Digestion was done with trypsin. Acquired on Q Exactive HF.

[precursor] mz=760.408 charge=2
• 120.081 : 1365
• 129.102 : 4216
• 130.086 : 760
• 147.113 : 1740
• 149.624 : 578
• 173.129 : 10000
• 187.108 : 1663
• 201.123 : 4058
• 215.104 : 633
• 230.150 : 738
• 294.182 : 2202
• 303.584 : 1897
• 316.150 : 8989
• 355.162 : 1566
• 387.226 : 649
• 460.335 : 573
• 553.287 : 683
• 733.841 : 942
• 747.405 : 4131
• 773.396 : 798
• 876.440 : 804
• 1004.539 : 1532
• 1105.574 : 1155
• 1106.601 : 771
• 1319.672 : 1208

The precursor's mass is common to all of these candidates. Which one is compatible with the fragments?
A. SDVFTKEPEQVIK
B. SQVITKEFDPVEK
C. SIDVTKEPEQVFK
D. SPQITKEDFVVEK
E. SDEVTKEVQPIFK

Option C.

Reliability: 0.99
Peaks accounted for: {"y1": 147.113, "y2": 294.182, "y6": 747.405, "y7": 876.440, "y8": 1004.539, "y9": 1105.574, "y9 2+": 553.287, "y11": 1319.672, "b2": 201.123, "b3": 316.150, "b7": 773.396, "y1-H2O": 129.102, "y1-NH3": 130.086, "a2": 173.129, "DV-CO internal": 187.108, "DV internal": 215.104, "TK internal": 230.150, "PEQ internal": 355.162, "F immonium": 120.081}